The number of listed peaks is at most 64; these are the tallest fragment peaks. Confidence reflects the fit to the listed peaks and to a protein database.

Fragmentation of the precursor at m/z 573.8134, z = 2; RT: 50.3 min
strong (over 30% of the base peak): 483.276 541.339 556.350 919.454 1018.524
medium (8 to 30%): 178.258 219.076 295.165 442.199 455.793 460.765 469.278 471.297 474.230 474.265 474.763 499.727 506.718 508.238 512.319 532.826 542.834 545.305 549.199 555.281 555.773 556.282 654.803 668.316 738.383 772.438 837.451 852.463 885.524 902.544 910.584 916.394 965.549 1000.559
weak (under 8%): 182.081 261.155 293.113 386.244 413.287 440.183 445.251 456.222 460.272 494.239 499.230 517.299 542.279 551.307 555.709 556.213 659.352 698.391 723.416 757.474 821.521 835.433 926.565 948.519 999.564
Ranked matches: {"KVGKFYELY": 0.99}
Modified residues: none
Error: +0.1 ppm
Share of listed intensity explained: 25%
Cleavages seen: 6 of 8
Source protein: DNA mismatch repair protein Msh6 (MSH6, P52701)
Location: 428-436
Residues the ladder does not order: G3-K4, F5-Y6
Fragment ions: 182.08 is y1; 295.17 is y2; 919.45 is y7; 1018.52 is y8; 413.29 is b4; 723.42 is b6; 852.46 is b7; 965.55 is b8; 483.28 is b8(2+); 835.43 is b7-17; 948.52 is b8-17; 474.27 is b8-18(2+); 474.76 is b8-17(2+); 440.18 is FYE internal

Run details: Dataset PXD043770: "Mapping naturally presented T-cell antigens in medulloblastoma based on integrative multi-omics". Organism of origin: Homo sapiens. Conditions of this sample: material: brain tumor tissue; clinical group: medulloblastoma; extract: HLA class I immunoprecipitation (W6/32). The peptides under study were measured in the absence of a protease digestion step. How were the spectra acquired? On Orbitrap Fusion Lumos, using CID.